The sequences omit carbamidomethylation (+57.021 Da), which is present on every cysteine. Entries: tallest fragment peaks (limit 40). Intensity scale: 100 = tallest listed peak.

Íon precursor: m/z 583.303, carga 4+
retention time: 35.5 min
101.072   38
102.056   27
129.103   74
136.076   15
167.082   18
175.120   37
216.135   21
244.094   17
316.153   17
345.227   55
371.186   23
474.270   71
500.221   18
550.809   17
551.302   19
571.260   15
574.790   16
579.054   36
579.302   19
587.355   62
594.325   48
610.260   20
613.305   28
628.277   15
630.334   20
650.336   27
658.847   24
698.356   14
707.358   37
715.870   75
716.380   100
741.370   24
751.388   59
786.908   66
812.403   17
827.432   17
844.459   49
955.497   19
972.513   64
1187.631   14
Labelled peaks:
- 715.87: y12^2
- 474.27: y4
- 786.91: y14^2
- 972.51: y8
- 587.36: y5
- 751.39: y13^2
- 345.23: y3
- 844.46: y7
- 594.33: y10^2
- 101.07: a1
- 707.36: y12-NH3^2
- 175.12: y1
- 613.31: b5-NH3
- 650.34: y11-NH3^2
- 102.06: E immonium
- 658.85: y11^2
- 741.37: b6-NH3
- 371.19: b6-NH3^2
- 216.14: SK internal
- 630.33: b5
- 955.50: y8-NH3
- 500.22: b4-NH3
- 827.43: y7-NH3
- 812.40: b7-NH3
- 550.81: y9^2
- 244.09: NE internal
Top hit: QMKELQAANESKQQELEAVR
Certainty: secure
Modifications: none; Formula: C96H164N30O35S; Monoisotopic mass: 2329.1696 Da; Intensity explained: 71%; Residues the ladder does not order: Q1-L5, Q14-E15, A18-V19

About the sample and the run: The biological source of the sample is Homo sapiens. Proteolysis was carried out with trypsin. Ion dissociation was performed by HCD.